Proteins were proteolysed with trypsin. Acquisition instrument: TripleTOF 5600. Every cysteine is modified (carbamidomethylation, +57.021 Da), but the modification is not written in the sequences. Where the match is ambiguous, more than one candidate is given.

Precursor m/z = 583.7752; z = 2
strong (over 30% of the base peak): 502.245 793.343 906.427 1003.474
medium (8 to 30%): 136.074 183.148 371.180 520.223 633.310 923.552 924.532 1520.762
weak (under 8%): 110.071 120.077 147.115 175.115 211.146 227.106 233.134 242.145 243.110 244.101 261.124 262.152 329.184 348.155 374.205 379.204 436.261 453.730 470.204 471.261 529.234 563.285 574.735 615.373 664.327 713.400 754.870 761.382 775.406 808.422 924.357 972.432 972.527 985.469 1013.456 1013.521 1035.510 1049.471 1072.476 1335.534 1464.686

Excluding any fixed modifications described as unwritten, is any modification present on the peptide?
No, nothing to report.

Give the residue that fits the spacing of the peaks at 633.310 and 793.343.
Difference 160.033, in line with cysteine (C) with carbamidomethylation (residue mass 160.031).

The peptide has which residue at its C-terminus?
Arginine, written R.

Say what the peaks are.
* 520.223 = y4
* 633.310 = y5 +L
* 793.343 = y6 +C
* 906.427 = y7 +I
* 1003.474 = y8 +P
* 502.245 = y8++
* 261.124 = b2 +YP
* 374.205 = b3 +I
* 243.110 = b2-H2O
* 136.074 = imm. Y

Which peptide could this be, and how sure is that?
YPICLQCGR, 99%

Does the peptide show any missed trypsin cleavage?
No missed cleavages.